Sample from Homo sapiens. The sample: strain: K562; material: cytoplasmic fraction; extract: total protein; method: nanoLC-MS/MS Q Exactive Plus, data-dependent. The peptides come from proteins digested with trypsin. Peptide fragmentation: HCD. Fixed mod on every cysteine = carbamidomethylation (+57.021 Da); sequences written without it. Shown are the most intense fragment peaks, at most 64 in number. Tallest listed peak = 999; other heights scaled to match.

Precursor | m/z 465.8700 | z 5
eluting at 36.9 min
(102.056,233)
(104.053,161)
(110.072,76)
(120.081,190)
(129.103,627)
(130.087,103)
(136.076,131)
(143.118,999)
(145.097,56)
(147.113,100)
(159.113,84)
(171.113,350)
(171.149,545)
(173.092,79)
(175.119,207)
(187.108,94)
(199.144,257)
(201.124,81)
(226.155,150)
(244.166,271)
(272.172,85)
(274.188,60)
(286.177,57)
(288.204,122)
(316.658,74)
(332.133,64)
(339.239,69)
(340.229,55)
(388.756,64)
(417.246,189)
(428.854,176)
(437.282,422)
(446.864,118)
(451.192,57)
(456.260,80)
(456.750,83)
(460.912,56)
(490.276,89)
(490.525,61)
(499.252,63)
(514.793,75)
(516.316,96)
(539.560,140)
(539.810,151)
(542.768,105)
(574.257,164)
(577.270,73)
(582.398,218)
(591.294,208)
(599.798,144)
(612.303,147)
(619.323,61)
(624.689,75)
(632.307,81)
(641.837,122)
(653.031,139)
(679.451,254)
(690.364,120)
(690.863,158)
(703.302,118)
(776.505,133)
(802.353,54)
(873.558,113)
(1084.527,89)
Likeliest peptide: AVVVSPKEENKAAEPPPPKIPK (strong, 90%)
Formula: C106H177N27O31 | Calculated monoisotopic mass: 2324.3104 Da | Bonds covered: 8 of 21
Annotation: 143.12 (a2) | 129.10 (y1-H2O) | 437.28 (y8^2+) | 171.11 (b2) | 244.17 (y2) | 679.45 (y6) | 102.06 (imm E) | 582.40 (y5) | 226.16 (y2-H2O) | 653.03 (y18^3+) | 776.51 (y7) | 873.56 (y8) | 130.09 (y1-NH3) | 147.11 (y1) | 339.24 (y3-H2O) | 388.76 (y7^2+) | 286.18 (internal VVS) | 340.23 (y6^2+)